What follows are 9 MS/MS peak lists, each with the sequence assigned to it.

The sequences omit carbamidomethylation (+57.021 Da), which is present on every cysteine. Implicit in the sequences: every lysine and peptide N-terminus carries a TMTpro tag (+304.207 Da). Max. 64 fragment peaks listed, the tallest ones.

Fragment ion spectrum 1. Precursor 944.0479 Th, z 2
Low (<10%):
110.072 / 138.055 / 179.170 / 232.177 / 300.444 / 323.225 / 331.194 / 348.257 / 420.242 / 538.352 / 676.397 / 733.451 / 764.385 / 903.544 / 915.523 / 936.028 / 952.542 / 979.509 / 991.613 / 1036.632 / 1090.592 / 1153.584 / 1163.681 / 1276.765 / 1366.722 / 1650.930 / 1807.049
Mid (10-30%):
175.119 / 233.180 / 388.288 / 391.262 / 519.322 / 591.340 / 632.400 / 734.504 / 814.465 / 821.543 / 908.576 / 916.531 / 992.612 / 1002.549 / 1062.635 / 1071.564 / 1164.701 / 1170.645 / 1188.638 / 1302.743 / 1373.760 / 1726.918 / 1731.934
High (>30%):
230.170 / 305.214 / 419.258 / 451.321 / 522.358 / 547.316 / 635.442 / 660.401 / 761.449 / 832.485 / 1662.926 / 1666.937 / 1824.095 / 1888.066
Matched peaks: [(305.214, "tag ion"), (391.262, "a_1"), (419.258, "b_1"), (451.321, "y_1"), (519.322, "a_2"), (522.358, "y_2"), (547.316, "b_2"), (632.400, "a_3"), (635.442, "y_3"), (660.401, "b_3"), (733.451, "a_4"), (734.504, "y_4"), (761.449, "b_4"), (821.543, "y_5"), (832.485, "b_5"), (908.576, "y_6"), (915.523, "b_6-CH4SO"), (991.613, "y_7-CH4SO"), (1002.549, "b_7-CH4SO"), (1153.584, "b_8")]
First choice: NQLTAM(+15.99)SSVLAK (99%)
PTMs: oxidation on M6
Explained intensity: 47%
Measured neutral mass: 1886.081 Da

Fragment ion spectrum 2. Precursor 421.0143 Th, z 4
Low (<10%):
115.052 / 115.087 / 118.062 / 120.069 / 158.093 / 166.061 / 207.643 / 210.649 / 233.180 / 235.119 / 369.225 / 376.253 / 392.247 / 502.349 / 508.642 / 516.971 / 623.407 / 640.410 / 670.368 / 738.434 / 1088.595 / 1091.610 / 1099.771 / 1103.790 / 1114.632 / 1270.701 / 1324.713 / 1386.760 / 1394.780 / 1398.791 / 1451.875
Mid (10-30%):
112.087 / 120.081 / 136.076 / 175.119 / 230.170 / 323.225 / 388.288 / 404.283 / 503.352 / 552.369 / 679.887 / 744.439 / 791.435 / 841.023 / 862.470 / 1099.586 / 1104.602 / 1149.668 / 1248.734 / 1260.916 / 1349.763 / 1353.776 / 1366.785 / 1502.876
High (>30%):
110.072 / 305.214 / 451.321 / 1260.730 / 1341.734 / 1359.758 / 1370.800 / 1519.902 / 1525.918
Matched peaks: [(112.087, "imm R-NH3"), (305.214, "tag ion"), (392.247, "b_1"), (451.321, "y_1"), (791.435, "b_4"), (841.023, "parent²⁺"), (862.470, "b_5"), (1114.632, "b_7-NH3")]
First choice: SRNEALRVK (90%)
PTMs: only the fixed ones
Explained intensity: 14%
Measured neutral mass: 1680.028 Da

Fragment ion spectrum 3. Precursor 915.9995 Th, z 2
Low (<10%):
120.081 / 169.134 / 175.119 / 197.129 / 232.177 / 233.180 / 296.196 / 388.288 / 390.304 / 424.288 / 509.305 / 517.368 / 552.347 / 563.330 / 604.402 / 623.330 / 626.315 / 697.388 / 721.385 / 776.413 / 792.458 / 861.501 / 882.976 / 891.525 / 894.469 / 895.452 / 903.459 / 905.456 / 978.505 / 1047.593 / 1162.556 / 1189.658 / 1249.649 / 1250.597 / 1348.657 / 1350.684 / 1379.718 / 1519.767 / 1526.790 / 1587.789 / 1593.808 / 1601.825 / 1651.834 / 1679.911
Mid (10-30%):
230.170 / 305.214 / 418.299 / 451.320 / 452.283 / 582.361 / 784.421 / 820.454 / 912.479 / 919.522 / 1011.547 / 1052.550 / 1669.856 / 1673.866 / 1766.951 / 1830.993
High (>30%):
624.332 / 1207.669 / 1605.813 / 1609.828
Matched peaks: [(120.081, "imm F"), (169.134, "PV-CO internal"), (197.129, "PV internal"), (296.196, "PVV internal"), (305.214, "tag ion"), (424.288, "a_1"), (451.320, "y_1"), (452.283, "b_1"), (509.305, "b_2"), (582.361, "y_2"), (624.332, "b_3"), (626.315, "PVVQSD internal"), (697.388, "y_3"), (721.385, "b_4"), (784.421, "y_4"), (792.458, "a_5"), (820.454, "b_5"), (891.525, "a_6"), (894.469, "y_5-H2O"), (895.452, "y_5-NH3"), (912.479, "y_5"), (919.522, "b_6"), (1011.547, "y_6"), (1189.658, "y_8-H2O"), (1207.669, "y_8"), (1249.649, "b_9"), (1379.718, "y_10"), (1830.993, "parent")]
First choice: FGDPVVQSDMK (99%)
PTMs: only the fixed ones
Explained intensity: 58%
Measured neutral mass: 1829.984 Da

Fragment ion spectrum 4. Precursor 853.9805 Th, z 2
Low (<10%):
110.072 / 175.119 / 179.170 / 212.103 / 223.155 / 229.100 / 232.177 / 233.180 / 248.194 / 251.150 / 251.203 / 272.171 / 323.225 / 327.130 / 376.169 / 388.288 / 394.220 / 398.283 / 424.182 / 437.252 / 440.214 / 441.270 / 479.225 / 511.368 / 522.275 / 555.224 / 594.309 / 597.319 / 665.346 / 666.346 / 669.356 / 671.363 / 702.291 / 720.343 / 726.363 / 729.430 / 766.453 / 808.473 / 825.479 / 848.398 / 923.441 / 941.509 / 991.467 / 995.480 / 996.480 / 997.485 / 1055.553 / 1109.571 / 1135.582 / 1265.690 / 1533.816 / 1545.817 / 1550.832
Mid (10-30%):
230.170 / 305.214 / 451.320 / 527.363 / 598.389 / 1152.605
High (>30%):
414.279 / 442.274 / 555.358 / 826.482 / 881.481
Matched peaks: [(110.072, "imm H"), (212.103, "PN internal"), (229.100, "PM internal"), (305.214, "tag ion"), (327.130, "PND internal"), (376.169, "PMF internal"), (414.279, "a_1"), (424.182, "PNDP internal"), (440.214, "LPND internal"), (442.274, "b_1"), (451.320, "y_1"), (527.363, "a_2"), (555.224, "PNDPM internal"), (555.358, "b_2"), (598.389, "y_2"), (702.291, "PNDPMF internal"), (729.430, "y_3"), (766.453, "b_4"), (808.473, "y_4-H2O"), (826.482, "y_4"), (881.481, "b_5"), (941.509, "y_5"), (1055.553, "y_6"), (1109.571, "b_7"), (1135.582, "y_7-NH3"), (1152.605, "y_7"), (1265.690, "y_8")]
First choice: HLPNDPMFK (99%)
PTMs: only the fixed ones
Explained intensity: 80%
Measured neutral mass: 1705.946 Da

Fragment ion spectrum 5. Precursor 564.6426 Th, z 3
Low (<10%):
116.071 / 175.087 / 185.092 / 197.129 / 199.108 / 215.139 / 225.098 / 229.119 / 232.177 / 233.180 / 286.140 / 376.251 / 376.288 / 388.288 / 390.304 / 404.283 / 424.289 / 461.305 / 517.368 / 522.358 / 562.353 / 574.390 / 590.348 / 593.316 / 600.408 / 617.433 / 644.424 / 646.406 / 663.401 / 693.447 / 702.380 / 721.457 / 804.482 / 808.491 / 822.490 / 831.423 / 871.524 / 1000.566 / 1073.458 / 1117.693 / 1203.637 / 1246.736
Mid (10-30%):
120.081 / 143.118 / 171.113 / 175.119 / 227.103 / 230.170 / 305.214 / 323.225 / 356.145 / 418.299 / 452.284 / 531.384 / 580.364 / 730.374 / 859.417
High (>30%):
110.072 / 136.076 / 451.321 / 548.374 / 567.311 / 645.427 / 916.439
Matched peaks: [(120.081, "imm F"), (136.076, "imm Y"), (143.118, "GL-CO internal"), (171.113, "GL internal"), (229.119, "LD internal"), (286.140, "GLD internal"), (305.214, "tag ion"), (424.289, "a_1"), (451.321, "y_1"), (452.284, "b_1"), (548.374, "y_2"), (567.311, "b_2"), (663.401, "y_3"), (702.380, "a_3"), (730.374, "b_3"), (831.423, "a_4"), (859.417, "b_4"), (916.439, "b_5")]
First choice: FDYEGLDPK (99%)
PTMs: only the fixed ones
Explained intensity: 51%
Measured neutral mass: 1690.906 Da

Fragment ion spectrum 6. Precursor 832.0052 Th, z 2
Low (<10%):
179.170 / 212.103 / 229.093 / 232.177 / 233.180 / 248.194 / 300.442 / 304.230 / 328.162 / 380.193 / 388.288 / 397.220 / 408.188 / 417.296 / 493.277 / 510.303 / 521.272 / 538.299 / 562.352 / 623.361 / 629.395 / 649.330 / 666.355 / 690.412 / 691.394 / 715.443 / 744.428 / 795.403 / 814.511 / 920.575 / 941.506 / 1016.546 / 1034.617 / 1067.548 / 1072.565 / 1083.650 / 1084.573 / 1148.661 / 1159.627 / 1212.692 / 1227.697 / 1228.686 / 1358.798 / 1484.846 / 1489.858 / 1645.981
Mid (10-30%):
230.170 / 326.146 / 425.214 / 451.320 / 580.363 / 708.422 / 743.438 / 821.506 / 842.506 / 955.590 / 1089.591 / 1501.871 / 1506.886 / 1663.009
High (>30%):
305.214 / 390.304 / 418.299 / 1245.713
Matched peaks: [(212.103, "PN internal"), (229.093, "NN internal"), (305.214, "tag ion"), (326.146, "PNN internal"), (328.162, "NNV internal"), (390.304, "a_1"), (418.299, "b_1"), (425.214, "PNNV internal"), (451.320, "y_1"), (538.299, "PNNVL internal"), (562.352, "y_2-H2O"), (580.363, "y_2"), (623.361, "y_8²⁺"), (629.395, "b_3"), (666.355, "PNNVLQ internal"), (690.412, "y_3-H2O"), (691.394, "y_3-NH3"), (708.422, "y_3"), (715.443, "a_4"), (743.438, "b_4"), (814.511, "a_5"), (821.506, "y_4"), (842.506, "b_5"), (920.575, "y_5"), (955.590, "b_6"), (1034.617, "y_6"), (1083.650, "b_7"), (1148.661, "y_7"), (1212.692, "b_8"), (1227.697, "y_8-H2O"), (1228.686, "y_8-NH3"), (1245.713, "y_8"), (1663.009, "parent")]
First choice: LPNNVLQEK (99%)
PTMs: only the fixed ones
Explained intensity: 76%
Measured neutral mass: 1661.996 Da

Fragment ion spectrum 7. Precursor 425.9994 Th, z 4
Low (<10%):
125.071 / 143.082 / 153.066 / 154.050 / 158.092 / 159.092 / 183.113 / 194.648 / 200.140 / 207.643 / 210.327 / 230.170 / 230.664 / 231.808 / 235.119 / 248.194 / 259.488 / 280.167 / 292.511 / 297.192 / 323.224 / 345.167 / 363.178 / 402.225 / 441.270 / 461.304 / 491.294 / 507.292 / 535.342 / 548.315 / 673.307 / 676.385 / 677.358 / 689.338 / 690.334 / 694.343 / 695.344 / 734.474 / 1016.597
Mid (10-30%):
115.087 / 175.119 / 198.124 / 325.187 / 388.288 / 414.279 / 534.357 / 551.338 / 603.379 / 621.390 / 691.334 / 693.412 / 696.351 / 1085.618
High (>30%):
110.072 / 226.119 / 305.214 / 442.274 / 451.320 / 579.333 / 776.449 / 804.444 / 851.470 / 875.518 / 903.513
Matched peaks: [(110.072, "imm H"), (198.124, "PQ-CO internal"), (226.119, "PQ internal"), (235.119, "HP internal"), (305.214, "tag ion"), (325.187, "PQV internal"), (363.178, "HPQ internal"), (414.279, "a_1"), (442.274, "b_1"), (451.320, "y_1"), (534.357, "y_2-CH4SO"), (551.338, "a_2"), (579.333, "b_2"), (621.390, "y_3-CH4SO"), (676.385, "b_3"), (734.474, "y_4-CH4SO"), (776.449, "a_4"), (804.444, "b_4"), (875.518, "a_5"), (903.513, "b_5"), (1016.597, "b_6"), (1085.618, "b_7-H2O")]
First choice: HHPQVLSM(+15.99)K (99%)
PTMs: oxidation on M8
Explained intensity: 73%
Measured neutral mass: 1699.968 Da

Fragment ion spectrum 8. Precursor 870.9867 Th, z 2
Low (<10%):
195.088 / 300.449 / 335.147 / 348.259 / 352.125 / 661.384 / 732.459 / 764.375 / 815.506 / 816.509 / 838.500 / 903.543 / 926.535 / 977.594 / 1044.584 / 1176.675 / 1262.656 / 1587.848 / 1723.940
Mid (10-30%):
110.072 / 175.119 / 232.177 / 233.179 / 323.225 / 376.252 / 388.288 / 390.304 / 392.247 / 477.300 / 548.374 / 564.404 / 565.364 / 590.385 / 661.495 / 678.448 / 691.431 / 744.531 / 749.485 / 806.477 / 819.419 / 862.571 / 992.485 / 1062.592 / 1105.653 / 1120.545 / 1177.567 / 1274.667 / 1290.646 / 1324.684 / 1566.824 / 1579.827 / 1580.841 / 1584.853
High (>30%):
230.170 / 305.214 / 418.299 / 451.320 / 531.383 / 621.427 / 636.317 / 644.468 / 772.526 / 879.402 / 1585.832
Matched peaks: [(305.214, "tag ion"), (392.247, "b_1"), (451.320, "y_1"), (564.404, "y_2"), (621.427, "y_3"), (636.317, "b_3"), (732.459, "y_4-NH3"), (749.485, "y_4"), (764.375, "b_4"), (862.571, "y_5"), (879.402, "b_5"), (977.594, "y_6"), (992.485, "b_6"), (1105.653, "y_7"), (1120.545, "b_7"), (1177.567, "b_8"), (1262.656, "a_9"), (1290.646, "b_9")]
First choice: SEDQDLQGLK (99%)
PTMs: only the fixed ones
Explained intensity: 33%
Measured neutral mass: 1739.959 Da

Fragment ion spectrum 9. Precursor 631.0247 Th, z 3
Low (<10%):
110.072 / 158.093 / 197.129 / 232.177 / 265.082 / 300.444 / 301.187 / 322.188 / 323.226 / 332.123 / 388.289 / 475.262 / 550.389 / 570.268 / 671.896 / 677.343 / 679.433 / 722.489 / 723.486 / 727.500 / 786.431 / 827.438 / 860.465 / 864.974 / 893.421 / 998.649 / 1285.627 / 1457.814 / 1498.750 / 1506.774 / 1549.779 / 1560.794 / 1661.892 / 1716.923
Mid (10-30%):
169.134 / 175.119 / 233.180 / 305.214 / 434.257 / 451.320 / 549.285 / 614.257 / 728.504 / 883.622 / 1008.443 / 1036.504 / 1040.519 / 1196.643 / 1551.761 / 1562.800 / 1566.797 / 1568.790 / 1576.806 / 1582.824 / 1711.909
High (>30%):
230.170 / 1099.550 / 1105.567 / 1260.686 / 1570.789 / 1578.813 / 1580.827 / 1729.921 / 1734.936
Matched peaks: [(305.214, "tag ion"), (434.257, "b_1"), (451.320, "y_1"), (549.285, "b_2"), (671.896, "y_6²⁺"), (677.343, "b_3"), (883.622, "y_2"), (893.421, "b_5"), (998.649, "y_3"), (1008.443, "b_6"), (1457.814, "y_7")]
First choice: EDQSEDKK (90%)
PTMs: only the fixed ones
Explained intensity: 14%
Measured neutral mass: 1890.052 Da

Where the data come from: The sample was taken from Homo sapiens. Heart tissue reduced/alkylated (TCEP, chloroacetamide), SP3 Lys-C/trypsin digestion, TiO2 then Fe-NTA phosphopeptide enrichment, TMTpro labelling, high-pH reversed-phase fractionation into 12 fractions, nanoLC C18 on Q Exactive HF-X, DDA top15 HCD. The enzyme used for digestion was trypsin. MS/MS acquired on Q Exactive HF-X. Where isotope peaks gave a fragment's charge, it was converted to its singly charged m/z.